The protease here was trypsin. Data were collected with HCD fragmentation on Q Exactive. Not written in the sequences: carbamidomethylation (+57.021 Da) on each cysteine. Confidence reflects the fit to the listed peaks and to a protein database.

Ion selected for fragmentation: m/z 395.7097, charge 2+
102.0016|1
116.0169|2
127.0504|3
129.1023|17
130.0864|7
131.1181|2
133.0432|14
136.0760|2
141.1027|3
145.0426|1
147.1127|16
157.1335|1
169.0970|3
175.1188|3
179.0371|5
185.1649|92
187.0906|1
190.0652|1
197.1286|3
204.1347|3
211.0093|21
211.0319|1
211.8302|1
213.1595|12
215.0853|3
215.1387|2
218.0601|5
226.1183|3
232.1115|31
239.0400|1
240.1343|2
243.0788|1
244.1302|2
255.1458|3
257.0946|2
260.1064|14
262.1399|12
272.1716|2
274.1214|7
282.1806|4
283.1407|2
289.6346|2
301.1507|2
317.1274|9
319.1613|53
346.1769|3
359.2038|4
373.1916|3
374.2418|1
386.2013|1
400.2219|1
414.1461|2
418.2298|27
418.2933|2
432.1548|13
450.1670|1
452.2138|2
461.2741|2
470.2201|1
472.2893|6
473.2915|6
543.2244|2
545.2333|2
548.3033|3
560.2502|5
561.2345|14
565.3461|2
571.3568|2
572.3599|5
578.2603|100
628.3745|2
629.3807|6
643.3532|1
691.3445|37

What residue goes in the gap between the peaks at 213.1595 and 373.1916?
A gap of 160.0321 fits cysteine (C) with carbamidomethylation, residue mass 160.0306.

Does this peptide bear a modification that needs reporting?
None.

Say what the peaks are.
578.2603 y5, 185.1649 a2, 319.1613 y3, 691.3445 y6, 232.1115 internal-CV-CO, 418.2298 y4, 129.1023 y1-H2O, 147.1127 y1, 260.1064 internal-CV, 561.2345 y5-NH3, 133.0432 imm. C(cam), 432.1548 internal-CVGD, 213.1595 b2, 262.1399 y2, 317.1274 internal-CVG, 274.1214 internal-IC, 130.0864 y1-NH3, 560.2502 y5-H2O, 373.1916 b3, 346.1769 y6 2+, 301.1507 y3-H2O, 289.6346 y5 2+, 244.1302 y2-H2O, 400.2219 y4-H2O

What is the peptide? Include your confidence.
VICVGDK (confident, 99%)

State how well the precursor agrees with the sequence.
The calculated m/z comes out at 395.7100, for an error of -0.8 ppm.

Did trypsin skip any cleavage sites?
No missed cleavages.

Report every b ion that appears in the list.
b2 and b3.